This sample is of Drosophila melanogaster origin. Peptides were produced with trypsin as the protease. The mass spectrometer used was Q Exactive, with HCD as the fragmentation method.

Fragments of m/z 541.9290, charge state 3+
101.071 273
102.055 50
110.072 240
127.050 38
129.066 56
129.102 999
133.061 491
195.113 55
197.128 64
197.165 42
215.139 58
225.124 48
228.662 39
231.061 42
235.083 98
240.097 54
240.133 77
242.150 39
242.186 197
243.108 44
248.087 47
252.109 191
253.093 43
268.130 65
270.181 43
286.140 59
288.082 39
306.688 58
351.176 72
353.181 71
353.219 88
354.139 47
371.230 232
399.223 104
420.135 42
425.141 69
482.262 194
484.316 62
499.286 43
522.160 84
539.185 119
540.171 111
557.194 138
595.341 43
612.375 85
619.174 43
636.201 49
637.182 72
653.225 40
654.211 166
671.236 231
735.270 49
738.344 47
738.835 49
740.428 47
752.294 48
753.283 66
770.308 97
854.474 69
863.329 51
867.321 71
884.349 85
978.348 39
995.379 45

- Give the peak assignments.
  y1 +N = 133.061 | y2 +D = 248.087 | y4 +N(deam)G = 420.135 | y5 +H = 557.194 | y6 +N = 671.236 | y7 +V = 770.308 | y8 +N = 884.349 | b2 +LK = 242.186 | b3 +E = 371.230 | b4 +L = 484.316 | b5 +Q = 612.375 | b5(2+) = 306.688 | b6 +Q = 740.428 | b7 +N = 854.474 | y2-NH3 = 231.061 | y3-NH3 = 288.082 | y5-H2O = 539.185 | y5-NH3 = 540.171 | y6-H2O = 653.225 | y6-NH3 = 654.211 | y7-H2O = 752.294 | y7-NH3 = 753.283 | y8-NH3 = 867.321 | y9-NH3 = 995.379 | b3-H2O = 353.219 | b5-NH3 = 595.341 | internal LQ = 242.150 | internal QN = 243.108 | internal NH = 252.109 | internal HN(deam) = 253.093 | internal VNH = 351.176 | internal HN(deam)GD = 425.141 | internal KELQ = 499.286 | immonium Q = 101.071 | immonium E = 102.055 | immonium H = 110.072

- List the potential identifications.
  LKELQQNVNHN(deam)GDN [95%]